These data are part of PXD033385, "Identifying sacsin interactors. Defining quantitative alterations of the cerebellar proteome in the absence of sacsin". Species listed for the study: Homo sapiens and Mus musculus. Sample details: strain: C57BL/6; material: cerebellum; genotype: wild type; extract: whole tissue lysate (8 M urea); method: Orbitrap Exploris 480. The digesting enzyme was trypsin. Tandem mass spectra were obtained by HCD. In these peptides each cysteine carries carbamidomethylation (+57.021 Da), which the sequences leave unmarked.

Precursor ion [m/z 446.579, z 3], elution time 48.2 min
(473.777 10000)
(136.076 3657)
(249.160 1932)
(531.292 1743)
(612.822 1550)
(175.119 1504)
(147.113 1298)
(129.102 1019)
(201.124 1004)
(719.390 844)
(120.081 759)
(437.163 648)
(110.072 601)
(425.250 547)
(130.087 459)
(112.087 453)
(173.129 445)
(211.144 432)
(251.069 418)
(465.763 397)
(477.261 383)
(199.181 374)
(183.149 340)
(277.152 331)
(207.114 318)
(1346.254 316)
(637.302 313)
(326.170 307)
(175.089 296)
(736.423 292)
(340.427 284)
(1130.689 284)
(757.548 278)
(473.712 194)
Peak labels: 175.119 y1 +R, 425.250 y6^2+, 473.777 y7^2+ +P, 531.292 y8^2+ +D, 612.822 y9^2+ +Y, 277.152 b2 +LY, 477.261 y3-NH3, 719.390 y5-NH3, 249.160 a2, 183.149 int PL-CO, 211.144 int PL, 326.170 int DPL, 112.087 immonium R-NH3, 136.076 immonium Y
Best candidate: LYDPLLEYRR
Match confidence: 99%
Lower-ranked matches: n/a
PTMs: none | Elemental formula: C62H96N16O17 | Theoretical neutral mass: 1336.7139 Da | Intensity explained: 71% | Measured neutral mass: 1336.715 Da